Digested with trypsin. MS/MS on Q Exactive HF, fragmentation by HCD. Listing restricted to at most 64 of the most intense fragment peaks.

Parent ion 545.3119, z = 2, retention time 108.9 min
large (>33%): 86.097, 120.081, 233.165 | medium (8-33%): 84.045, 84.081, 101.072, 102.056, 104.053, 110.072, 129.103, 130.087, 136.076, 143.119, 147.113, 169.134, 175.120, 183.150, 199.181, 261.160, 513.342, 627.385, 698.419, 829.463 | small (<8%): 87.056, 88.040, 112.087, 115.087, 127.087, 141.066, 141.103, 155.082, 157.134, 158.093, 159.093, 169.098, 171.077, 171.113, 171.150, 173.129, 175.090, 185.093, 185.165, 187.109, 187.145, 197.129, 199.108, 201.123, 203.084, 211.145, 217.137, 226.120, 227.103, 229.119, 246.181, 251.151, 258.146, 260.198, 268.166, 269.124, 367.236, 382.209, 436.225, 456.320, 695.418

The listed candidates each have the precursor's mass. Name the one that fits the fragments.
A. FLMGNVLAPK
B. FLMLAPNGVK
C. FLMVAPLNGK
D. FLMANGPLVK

D (FLMANGPLVK). b and y ions matched in the spectrum: 4 for A, 5 for B, 4 for C and 8 for D.

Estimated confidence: 0.99
Labelled peaks: 84.081 -> K-NH3 immonium; 86.097 -> L/I immonium; 87.056 -> N immonium; 104.053 -> M immonium; 120.081 -> F immonium; 127.087 -> GP-CO internal; 129.103 -> y1-H2O; 130.087 -> y1-NH3; 147.113 -> y1; 155.082 -> GP internal; 175.090 -> MA-CO internal; 183.150 -> PL-CO internal; 203.084 -> MA internal; 211.145 -> PL internal; 233.165 -> a2; 246.181 -> y2; 261.160 -> b2; 268.166 -> GPL internal; 269.124 -> NGP internal; 367.236 -> GPLV internal; 382.209 -> NGPL internal; 456.320 -> y4; 513.342 -> y5; 627.385 -> y6; 698.419 -> y7; 829.463 -> y8